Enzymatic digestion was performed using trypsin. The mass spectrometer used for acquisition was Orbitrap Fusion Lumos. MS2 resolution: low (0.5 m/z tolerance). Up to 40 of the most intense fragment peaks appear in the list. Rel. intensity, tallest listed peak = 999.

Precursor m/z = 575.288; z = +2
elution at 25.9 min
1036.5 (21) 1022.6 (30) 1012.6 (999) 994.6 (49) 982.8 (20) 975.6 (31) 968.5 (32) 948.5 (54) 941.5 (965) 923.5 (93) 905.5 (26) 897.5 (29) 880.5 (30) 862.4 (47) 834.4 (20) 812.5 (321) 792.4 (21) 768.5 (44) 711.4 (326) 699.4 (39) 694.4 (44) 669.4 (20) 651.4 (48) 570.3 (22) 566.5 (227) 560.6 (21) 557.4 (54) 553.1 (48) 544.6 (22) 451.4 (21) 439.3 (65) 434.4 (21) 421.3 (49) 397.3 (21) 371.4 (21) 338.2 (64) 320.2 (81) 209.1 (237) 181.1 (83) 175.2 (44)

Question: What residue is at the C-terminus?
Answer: Arginine (R).

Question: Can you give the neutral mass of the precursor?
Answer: The value is 1148.561 Da, the product of (m/z − 1.00728) and 2.

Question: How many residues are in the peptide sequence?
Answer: A total of 9 residues.

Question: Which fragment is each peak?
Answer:
- y1 +R, 175.2
- y3 +YL, 451.4
- y5 +PY, 711.4
- y6 +T, 812.5
- y7 +E, 941.5
- y8 +A, 1012.6
- b2 +HA, 209.1
- b3 +E, 338.2
- b4 +T, 439.3
- b6 +PY, 699.4
- b7 +Y, 862.4
- b8 +L, 975.6
- y3-NH3, 434.4
- y5-NH3, 694.4
- y7-H2O, 923.5
- y8-H2O, 994.6
- b3-H2O, 320.2
- b4-H2O, 421.3
- a2, 181.1
- a7, 834.4
- precursor-H2O²⁺, 566.5

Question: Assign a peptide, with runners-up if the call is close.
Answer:
* HAETPYYLR (secure, 99%)

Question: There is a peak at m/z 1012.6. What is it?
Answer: Ion y8 is the peak at m/z 1012.6: the last 8 residues (AETPYYLR), charge 1+.

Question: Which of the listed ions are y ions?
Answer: y1, y3, y5, y6, y7 and y8.